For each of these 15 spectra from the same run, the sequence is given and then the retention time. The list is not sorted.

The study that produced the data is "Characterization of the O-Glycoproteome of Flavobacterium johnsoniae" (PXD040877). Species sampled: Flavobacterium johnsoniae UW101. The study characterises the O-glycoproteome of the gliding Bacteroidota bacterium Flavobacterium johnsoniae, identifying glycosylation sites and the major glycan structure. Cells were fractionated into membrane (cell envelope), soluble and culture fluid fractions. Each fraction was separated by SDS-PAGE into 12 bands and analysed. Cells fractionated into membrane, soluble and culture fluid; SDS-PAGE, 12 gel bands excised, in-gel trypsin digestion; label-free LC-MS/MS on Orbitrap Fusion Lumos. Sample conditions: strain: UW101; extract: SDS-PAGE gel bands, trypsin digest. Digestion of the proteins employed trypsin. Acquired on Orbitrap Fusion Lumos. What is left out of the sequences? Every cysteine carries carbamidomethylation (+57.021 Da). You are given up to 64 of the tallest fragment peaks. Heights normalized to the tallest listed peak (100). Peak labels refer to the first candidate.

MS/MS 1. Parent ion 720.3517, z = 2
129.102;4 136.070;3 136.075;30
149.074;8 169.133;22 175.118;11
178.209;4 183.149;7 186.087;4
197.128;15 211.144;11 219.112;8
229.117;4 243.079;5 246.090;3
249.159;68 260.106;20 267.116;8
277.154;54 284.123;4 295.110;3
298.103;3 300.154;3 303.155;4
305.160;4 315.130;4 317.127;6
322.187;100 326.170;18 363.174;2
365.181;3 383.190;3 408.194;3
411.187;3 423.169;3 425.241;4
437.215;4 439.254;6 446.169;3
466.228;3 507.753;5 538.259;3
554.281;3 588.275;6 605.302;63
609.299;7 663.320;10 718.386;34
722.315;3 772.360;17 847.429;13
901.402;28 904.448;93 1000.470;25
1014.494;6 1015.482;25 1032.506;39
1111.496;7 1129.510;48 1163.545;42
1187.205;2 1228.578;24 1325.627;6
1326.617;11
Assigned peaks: 136.075 is Imm-Y, 175.118 is y1, 186.087 is int QG, 249.159 is a2, 260.106 is int MQ, 267.116 is int YM-CO, 277.154 is b2, 284.123 is int PAD, 295.110 is int YM, 300.154 is int GEL, 305.160 is y2-NH3, 315.130 is int QGE, 317.127 is int MQG, 322.187 is y2, 408.194 is b3, 423.169 is int YMQ, 437.215 is y3, 446.169 is int MQGE, 507.753 is y9-H2O++, 588.275 is y5-NH3, 605.302 is y5, 718.386 is y6, 722.315 is b6, 847.429 is y7, 904.448 is y8, 1014.494 is y9-H2O, 1015.482 is y9-NH3, 1032.506 is y9, 1163.545 is y10, 1326.617 is y11
Proposed sequence: IYMQGELPADFR, 99%
Further peaks fit a co-eluting peptide: IPVEVEYASEFR [z=2] - 211.144 is b2, 439.254 is b4, 538.259 is y4, 609.299 is y5, 772.360 is y6, 901.402 is y7, 1000.470 is y8, 1129.510 is y9, 1228.578 is y10, 1325.627 is y11
Elution time: 40.2 minutes

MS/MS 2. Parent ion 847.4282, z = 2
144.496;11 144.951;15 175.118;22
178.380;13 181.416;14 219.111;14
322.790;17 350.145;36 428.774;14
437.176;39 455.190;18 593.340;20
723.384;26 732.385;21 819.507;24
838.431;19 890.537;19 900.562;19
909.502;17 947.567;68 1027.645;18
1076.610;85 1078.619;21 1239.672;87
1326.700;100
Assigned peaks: 175.118 is y1, 219.111 is int AF, 350.145 is b3-H2O, 437.176 is b4-H2O, 455.190 is b4, 593.340 is y5, 723.384 is y13-H2O++, 732.385 is y13++, 819.507 is y7, 838.431 is prec-H2O++, 890.537 is y8, 947.567 is y9, 1076.610 is y10, 1239.672 is y11, 1326.700 is y12
Proposed sequence: ETHSYEGALISAFLR, 99%
Elution time: 45.5 minutes

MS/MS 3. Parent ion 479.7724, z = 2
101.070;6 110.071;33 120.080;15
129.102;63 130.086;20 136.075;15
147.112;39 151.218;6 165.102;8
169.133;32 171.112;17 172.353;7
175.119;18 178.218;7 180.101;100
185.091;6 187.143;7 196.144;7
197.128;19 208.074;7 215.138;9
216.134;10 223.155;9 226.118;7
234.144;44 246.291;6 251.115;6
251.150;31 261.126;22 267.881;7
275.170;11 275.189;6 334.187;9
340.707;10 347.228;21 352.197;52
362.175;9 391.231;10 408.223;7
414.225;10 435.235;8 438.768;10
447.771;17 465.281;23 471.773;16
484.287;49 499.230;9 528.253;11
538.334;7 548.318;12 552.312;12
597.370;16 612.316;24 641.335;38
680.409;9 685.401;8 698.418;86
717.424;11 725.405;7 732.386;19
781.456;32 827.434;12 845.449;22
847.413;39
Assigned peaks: 110.071 is Imm-H, 129.102 is y1-H2O, 130.086 is y1-NH3, 147.112 is y1, 197.128 is b2-CH4SO, 216.134 is y2-H2O, 234.144 is y2, 261.126 is b2, 334.187 is int TIH-H2O, 340.707 is y6-H2O++, 347.228 is y3, 352.197 is int TIH, 362.175 is b3, 414.225 is y7-H2O++, 447.771 is prec-CH4SO++, 465.281 is int TIHI, 484.287 is y4, 499.230 is int M(ox)TIH, 548.318 is b5-CH4SO, 597.370 is y5, 612.316 is b5, 680.409 is y6-H2O, 698.418 is y6, 725.405 is b6, 781.456 is y7-CH4SO, 827.434 is y7-H2O, 845.449 is y7
Proposed sequence: LM(ox)TIHISK, 99%
Elution time: 24.8 minutes

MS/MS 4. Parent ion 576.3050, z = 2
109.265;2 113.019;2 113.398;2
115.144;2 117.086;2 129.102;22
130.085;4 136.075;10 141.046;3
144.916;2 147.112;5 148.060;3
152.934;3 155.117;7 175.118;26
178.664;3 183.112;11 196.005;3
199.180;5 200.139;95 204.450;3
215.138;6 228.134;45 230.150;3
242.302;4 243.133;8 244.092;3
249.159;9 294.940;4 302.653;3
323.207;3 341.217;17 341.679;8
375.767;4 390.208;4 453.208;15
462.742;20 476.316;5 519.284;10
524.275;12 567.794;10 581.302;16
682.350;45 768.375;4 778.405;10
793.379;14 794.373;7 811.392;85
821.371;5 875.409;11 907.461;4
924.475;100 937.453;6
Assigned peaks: 136.075 is Imm-Y, 175.118 is y1, 200.139 is a2, 215.138 is int LE-CO, 228.134 is b2, 230.150 is int TK, 243.133 is int LE, 323.207 is b3-H2O, 341.217 is b3, 341.679 is y5++, 453.208 is y3, 462.742 is y7++, 519.284 is y8++, 567.794 is prec-NH3++, 581.302 is y4, 682.350 is y5, 793.379 is y6-H2O, 794.373 is y6-NH3, 811.392 is y6, 924.475 is y7
Proposed sequence: NLLETKYDR, 99%
Elution time: 26.3 minutes

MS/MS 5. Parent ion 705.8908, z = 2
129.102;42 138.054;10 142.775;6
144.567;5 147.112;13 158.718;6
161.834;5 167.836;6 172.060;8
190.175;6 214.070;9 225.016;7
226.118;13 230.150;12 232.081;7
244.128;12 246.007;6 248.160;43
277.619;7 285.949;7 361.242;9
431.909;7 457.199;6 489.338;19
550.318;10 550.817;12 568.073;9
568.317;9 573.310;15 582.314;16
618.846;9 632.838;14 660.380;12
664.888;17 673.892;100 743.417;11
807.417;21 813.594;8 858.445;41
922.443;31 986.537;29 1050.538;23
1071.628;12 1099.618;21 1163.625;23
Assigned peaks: 129.102 is y1-H2O, 147.112 is y1, 230.150 is y2-H2O, 248.160 is y2, 361.242 is y3, 489.338 is y4, 573.310 is b9-H2O++, 582.314 is b9++, 632.838 is b10++, 673.892 is prec-CH4SO++, 743.417 is b6-CH4SO, 807.417 is b6, 858.445 is b7-CH4SO, 922.443 is b7, 986.537 is b8-CH4SO, 1050.538 is b8, 1099.618 is b9-CH4SO, 1163.625 is b9
Proposed sequence: M(ox)RLYQVDKITK, 99%
Elution time: 24.6 minutes

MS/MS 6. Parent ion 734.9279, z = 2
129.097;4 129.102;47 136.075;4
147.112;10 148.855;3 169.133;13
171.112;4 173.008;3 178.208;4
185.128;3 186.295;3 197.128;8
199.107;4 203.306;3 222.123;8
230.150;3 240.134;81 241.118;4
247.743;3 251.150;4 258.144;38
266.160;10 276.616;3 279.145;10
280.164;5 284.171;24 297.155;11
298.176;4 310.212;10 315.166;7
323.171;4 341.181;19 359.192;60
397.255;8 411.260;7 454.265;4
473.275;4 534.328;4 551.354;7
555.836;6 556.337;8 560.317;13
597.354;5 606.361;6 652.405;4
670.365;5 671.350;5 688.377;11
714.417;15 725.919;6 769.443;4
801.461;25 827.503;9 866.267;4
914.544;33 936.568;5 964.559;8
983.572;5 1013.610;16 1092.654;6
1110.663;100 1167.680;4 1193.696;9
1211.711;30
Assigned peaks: 129.102 is y1-H2O, 136.075 is Imm-Y, 147.112 is y1, 169.133 is int PV-CO, 171.112 is int TP-CO, 197.128 is int PV, 199.107 is int TP, 230.150 is a2, 240.134 is b2-H2O, 241.118 is b2-NH3, 251.150 is int LH, 258.144 is b2, 266.160 is y2-H2O, 280.164 is int TPV-H2O, 284.171 is y2, 298.176 is int TPV, 310.212 is int PVL, 341.181 is b3-H2O, 359.192 is b3, 397.255 is y3, 411.260 is int TPVL, 551.354 is int PVLLQ, 555.836 is y9++, 560.317 is y4, 597.354 is y10-H2O++, 606.361 is y10++, 671.350 is y5-NH3, 688.377 is y5, 714.417 is int PVLLQY, 725.919 is prec-H2O++, 801.461 is y6, 914.544 is y7, 1013.610 is y8, 1110.663 is y9, 1167.680 is b10-H2O, 1193.696 is y10-H2O, 1211.711 is y10
Proposed sequence: EKTPVLLQYLHK, 99%
Elution time: 33.2 minutes

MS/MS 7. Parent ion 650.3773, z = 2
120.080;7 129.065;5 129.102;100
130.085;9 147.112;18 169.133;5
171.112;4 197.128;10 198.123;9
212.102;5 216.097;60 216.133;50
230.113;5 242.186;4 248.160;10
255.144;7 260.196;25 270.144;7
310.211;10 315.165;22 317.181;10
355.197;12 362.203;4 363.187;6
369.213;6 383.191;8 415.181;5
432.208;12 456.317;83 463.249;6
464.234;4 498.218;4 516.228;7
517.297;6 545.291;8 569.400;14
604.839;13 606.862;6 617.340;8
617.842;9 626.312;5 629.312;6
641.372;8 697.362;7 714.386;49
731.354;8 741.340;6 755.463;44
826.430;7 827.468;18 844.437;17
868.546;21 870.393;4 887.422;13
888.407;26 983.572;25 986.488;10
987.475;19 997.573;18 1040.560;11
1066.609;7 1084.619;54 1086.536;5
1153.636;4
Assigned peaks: 129.102 is y1-H2O, 130.085 is y1-NH3, 147.112 is y1, 169.133 is int PV-CO, 171.112 is int IG, 197.128 is int PV, 198.123 is b2-H2O, 216.133 is b2, 242.186 is y2-H2O, 260.196 is y2, 310.211 is int IPV, 317.181 is b3, 415.181 is b4-NH3, 432.208 is b4, 456.317 is y4, 517.297 is a5, 545.291 is b5, 569.400 is y5, 606.862 is y11++, 641.372 is prec-H2O++, 731.354 is b7, 755.463 is y7, 826.430 is b8-H2O, 844.437 is b8, 868.546 is y8, 983.572 is y9, 1040.560 is b10, 1066.609 is y10-H2O, 1084.619 is y10, 1153.636 is b11
Proposed sequence: SKTDIGEIPVLK, 99%
Elution time: 33.6 minutes

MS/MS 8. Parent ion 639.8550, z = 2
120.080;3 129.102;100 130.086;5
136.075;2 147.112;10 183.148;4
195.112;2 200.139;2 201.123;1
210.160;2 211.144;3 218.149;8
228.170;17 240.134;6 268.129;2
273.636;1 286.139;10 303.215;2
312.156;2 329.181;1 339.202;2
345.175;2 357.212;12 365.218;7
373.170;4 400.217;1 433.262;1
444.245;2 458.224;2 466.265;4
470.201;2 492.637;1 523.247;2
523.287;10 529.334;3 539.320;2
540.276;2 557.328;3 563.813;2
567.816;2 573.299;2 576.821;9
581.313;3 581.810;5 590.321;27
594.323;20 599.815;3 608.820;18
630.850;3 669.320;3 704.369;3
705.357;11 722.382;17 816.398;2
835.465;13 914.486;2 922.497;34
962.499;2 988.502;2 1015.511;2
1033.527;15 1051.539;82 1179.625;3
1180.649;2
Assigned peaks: 120.080 is Imm-F, 129.102 is y1-H2O, 130.086 is y1-NH3, 147.112 is y1, 200.139 is y2-H2O, 201.123 is y2-NH3, 210.160 is b2-H2O, 211.144 is b2-NH3, 218.149 is y2, 228.170 is b2, 329.181 is int SIQ, 339.202 is b3-H2O, 345.175 is int KES, 357.212 is b3, 365.218 is y3, 400.217 is int SIQA, 444.245 is b4, 458.224 is int ESIQ, 466.265 is y4, 523.287 is y5, 529.334 is a5, 539.320 is b5-H2O, 557.328 is b5, 581.313 is y11-H2O++, 581.810 is y11-NH3++, 590.321 is y11++, 594.323 is y6, 630.850 is prec-H2O++, 704.369 is y7-H2O, 705.357 is y7-NH3, 722.382 is y7, 835.465 is y8, 914.486 is b9, 922.497 is y9, 1033.527 is y10-H2O, 1051.539 is y10, 1179.625 is y11
Proposed sequence: VKESIQAGTFAK, 99%
Elution time: 25.1 minutes

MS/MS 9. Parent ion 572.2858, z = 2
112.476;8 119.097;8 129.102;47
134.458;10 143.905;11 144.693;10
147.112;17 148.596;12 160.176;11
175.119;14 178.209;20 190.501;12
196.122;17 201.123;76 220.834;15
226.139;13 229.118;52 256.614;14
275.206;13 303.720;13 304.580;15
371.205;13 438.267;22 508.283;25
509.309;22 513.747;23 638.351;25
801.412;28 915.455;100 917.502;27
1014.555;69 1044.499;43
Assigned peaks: 129.102 is y1-H2O, 147.112 is y1, 201.123 is a2, 229.118 is b2, 275.206 is y2, 438.267 is y3, 509.309 is y4, 513.747 is y8-H2O++, 638.351 is y5, 801.412 is y6, 915.455 is y7, 1044.499 is y8
Proposed sequence: VENYEAYKK, 99%
Elution time: 21.0 minutes

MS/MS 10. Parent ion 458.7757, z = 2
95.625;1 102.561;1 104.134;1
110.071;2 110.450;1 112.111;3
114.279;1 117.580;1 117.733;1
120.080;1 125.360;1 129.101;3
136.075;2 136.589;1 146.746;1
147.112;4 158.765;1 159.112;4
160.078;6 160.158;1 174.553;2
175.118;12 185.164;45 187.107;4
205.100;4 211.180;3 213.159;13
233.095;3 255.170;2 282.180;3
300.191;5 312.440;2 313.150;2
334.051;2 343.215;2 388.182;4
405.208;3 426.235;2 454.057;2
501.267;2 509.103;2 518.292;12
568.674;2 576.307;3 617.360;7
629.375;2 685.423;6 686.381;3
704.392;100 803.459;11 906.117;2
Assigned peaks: 159.112 is int VS-CO, 175.118 is y1, 185.164 is a2, 187.107 is int VS, 213.159 is b2, 282.180 is b3-H2O, 300.191 is b3, 388.182 is y3-NH3, 405.208 is y3, 501.267 is y4-NH3, 518.292 is y4, 617.360 is y5, 686.381 is y6-H2O, 704.392 is y6, 803.459 is y7
Proposed sequence: IVSVLTER, 99%
Elution time: 30.8 minutes

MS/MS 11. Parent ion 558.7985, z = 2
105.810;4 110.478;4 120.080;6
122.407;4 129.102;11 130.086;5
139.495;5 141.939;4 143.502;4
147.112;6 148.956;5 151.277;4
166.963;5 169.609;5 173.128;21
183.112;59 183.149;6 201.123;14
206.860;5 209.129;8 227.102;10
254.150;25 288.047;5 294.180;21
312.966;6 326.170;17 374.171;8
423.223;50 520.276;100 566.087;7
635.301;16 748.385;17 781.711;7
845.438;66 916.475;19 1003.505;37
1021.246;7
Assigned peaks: 120.080 is Imm-F, 129.102 is y1-H2O, 130.086 is y1-NH3, 147.112 is y1, 173.128 is a2, 183.112 is b2-H2O, 201.123 is b2, 227.102 is int PE, 254.150 is b3-H2O, 294.180 is y2, 326.170 is int PLD, 374.171 is int PEF, 423.223 is y3, 520.276 is y4, 635.301 is y5, 748.385 is y6, 845.438 is y7, 916.475 is y8, 1003.505 is y9
Proposed sequence: ISAPLDPEFK, 99%
Elution time: 36.5 minutes

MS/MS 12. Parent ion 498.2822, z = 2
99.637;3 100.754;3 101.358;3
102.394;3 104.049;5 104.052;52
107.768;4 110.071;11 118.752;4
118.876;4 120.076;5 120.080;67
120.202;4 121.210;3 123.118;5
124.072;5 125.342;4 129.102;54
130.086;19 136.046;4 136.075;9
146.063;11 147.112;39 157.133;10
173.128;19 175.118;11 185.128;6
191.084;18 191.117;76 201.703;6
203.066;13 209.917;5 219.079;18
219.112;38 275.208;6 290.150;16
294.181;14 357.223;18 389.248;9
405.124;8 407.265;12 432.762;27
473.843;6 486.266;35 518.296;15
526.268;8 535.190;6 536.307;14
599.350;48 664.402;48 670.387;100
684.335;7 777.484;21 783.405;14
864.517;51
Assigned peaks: 104.052 is Imm-M, 120.080 is Imm-F, 129.102 is y1-H2O, 130.086 is y1-NH3, 147.112 is y1, 191.084 is a2, 219.079 is b2, 294.181 is y2, 389.248 is y6++, 407.265 is y3, 432.762 is y7++, 518.296 is y4-H2O, 536.307 is y4, 664.402 is y5, 777.484 is y6, 864.517 is y7
Proposed sequence: MSIKELFK, 99%
Elution time: 34.9 minutes

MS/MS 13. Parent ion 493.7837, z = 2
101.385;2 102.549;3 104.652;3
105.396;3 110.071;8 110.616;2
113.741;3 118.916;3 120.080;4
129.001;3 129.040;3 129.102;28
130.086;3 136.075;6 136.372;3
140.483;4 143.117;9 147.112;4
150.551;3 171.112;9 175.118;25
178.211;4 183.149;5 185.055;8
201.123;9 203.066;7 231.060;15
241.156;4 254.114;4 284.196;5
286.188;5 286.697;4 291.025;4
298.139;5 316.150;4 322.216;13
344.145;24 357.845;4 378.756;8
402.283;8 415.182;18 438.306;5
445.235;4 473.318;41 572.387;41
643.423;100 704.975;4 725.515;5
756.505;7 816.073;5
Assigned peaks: 143.117 is int AV-CO, 171.112 is int AV, 175.118 is y1, 203.066 is a2, 231.060 is b2, 284.196 is int IAV, 286.188 is y2-NH3, 286.697 is y5++, 316.150 is a3, 322.216 is y6++, 344.145 is b3, 378.756 is y7++, 402.283 is y3, 415.182 is b4, 473.318 is y4, 572.387 is y5, 643.423 is y6, 756.505 is y7
Proposed sequence: DDIAVAVKR, 99%
Elution time: 24.9 minutes

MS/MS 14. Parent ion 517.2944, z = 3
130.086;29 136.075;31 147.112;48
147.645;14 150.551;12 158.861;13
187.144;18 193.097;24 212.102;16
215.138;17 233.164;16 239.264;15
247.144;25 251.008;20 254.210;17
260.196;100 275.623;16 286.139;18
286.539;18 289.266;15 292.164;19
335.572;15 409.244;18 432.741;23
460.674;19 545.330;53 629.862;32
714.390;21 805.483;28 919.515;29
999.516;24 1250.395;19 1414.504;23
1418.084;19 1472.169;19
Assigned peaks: 130.086 is y1-NH3, 136.075 is Imm-Y, 147.112 is y1, 212.102 is int PN, 260.196 is y2, 286.139 is int GID, 292.164 is b2, 545.330 is y5, 629.862 is y11++, 714.390 is int PNKNFI, 805.483 is y7, 919.515 is y8
Proposed sequence: KYPNKNFIGIDIK, 99%
Elution time: 30.6 minutes

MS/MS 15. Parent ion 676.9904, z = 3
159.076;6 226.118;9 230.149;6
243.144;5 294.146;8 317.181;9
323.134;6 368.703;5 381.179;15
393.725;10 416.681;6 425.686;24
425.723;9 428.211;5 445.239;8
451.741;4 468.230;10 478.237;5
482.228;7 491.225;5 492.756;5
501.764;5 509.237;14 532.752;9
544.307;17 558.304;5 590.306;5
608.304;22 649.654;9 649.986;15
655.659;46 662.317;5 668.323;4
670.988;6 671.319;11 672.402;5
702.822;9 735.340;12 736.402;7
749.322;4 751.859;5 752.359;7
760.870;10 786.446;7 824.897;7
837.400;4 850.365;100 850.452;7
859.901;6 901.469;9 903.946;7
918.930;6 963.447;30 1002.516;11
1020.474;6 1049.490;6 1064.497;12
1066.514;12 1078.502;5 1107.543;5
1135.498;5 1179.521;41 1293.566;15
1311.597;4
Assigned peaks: 159.076 is b2, 230.149 is y2-CH4SO, 243.144 is int NK, 294.146 is y2, 317.181 is y3-CH4SO, 368.703 is y6++, 381.179 is y3, 393.725 is y7-CH4SO++, 416.681 is b7-H2O++, 425.686 is b7++, 425.723 is y7++, 445.239 is y4-CH4SO, 478.237 is b4, 482.228 is b8++, 491.225 is y4-H2O, 509.237 is y4, 532.752 is b9++, 544.307 is y5-CH4SO, 558.304 is y10-CH4SO++, 590.306 is y10++, 608.304 is y5, 655.659 is prec-CH4SO+++, 670.988 is prec-H2O+++, 671.319 is prec-NH3+++, 672.402 is y6-CH4SO, 702.822 is b12-NH3++, 735.340 is b6, 736.402 is y6, 751.859 is b13-H2O++, 752.359 is b13-NH3++, 760.870 is b13++, 786.446 is y7-CH4SO, 824.897 is b14++, 850.365 is b7, 859.901 is b15-NH3++, 901.469 is y8-CH4SO, 963.447 is b8, 1002.516 is y9-CH4SO, 1049.490 is y9-NH3, 1064.497 is b9, 1066.514 is y9, 1179.521 is b10, 1293.566 is b11
Proposed sequence: TGYREQDLTDNKVQSM(ox)K, 99%
Elution time: 22.6 minutes